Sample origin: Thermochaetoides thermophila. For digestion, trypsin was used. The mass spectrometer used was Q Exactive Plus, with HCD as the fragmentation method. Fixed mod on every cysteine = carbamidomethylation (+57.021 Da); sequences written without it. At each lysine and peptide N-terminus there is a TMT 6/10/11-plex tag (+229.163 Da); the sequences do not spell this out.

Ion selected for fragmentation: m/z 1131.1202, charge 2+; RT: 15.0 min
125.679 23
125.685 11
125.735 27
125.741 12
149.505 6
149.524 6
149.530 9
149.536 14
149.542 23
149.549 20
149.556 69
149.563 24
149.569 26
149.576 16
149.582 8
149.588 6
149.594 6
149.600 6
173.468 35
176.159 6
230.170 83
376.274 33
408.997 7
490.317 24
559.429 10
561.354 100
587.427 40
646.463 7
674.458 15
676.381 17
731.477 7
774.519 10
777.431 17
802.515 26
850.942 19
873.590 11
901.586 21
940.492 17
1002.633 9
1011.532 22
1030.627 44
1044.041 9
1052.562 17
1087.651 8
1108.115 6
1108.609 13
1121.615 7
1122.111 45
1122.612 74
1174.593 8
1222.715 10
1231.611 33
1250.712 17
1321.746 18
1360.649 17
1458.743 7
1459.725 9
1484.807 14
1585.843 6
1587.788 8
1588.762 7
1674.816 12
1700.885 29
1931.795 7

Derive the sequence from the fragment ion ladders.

The neutral mass is 2260.226 Da for the 2+ precursor at m/z 1131.1202.

The y ions, taken from the C-terminus, build up from water plus a proton (19.018):
y1 376.274: +357.256 = K(+229.16)
y2 490.317: +114.043 = N
y3 561.354: +71.037 = A
y4 676.381: +115.027 = D
y5 777.431: +101.050 = T
y6 940.492: +163.061 = Y
y7 1011.532: +71.040 = A
y8 1174.593: +163.061 = Y
y9 1231.611: +57.018 = G
y10 1360.649: +129.038 = E
y11 1459.725: +99.076 = V
y ion 1587.788: +128.063 = perhaps Q, or A + G (order unknown)
y ion 1674.816: +87.028 = S
The gap from the last y ion to the whole peptide (MH+) is 586.42, which corresponds to K(+229.16) with the terminal +229.16

b ions, from the N-terminus, starting at a proton (1.007):
b1 587.427: +586.420 = K(+229.16) with the terminal +229.16
b2 674.458: +87.031 = S
b3 731.477: +57.019 = G
b4 802.515: +71.038 = A
b5 901.586: +99.071 = V
b6 1030.627: +129.041 = E
b7 1087.651: +57.024 = G
b8 1250.712: +163.061 = Y
b9 1321.746: +71.034 = A
b10 1484.807: +163.061 = Y
b12 1700.885: +216.078 = perhaps D + T, or E + S (order unknown)
Subtract the last b ion from the whole peptide (MH+, less water): 542.34 = an unresolved gap

Peptide: KSGAVEGYAYTDANK | calculated mass: 2260.231 Da.

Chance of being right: 99%
Explained peaks: y3 (561.35), cleaved tag (230.17), p-NH3²⁺ (1122.61), p-H2O²⁺ (1122.11), b6 (1030.63), b1 (587.43), y1 (376.27), y9 (1231.61), b12 (1700.89), b4 (802.52), y2 (490.32), y7 (1011.53), b5 (901.59), b12²⁺ (850.94), b9 (1321.75), y4 (676.38), y5 (777.43), b8 (1250.71), y6 (940.49), y10 (1360.65), b2 (674.46), b10 (1484.81), y14 (1674.82), a5 (873.59), a1 (559.43), a4 (774.52), a8 (1222.72), a6 (1002.63), y11 (1459.73), b7 (1087.65), y13 (1587.79), y8 (1174.59), a2 (646.46), b3 (731.48)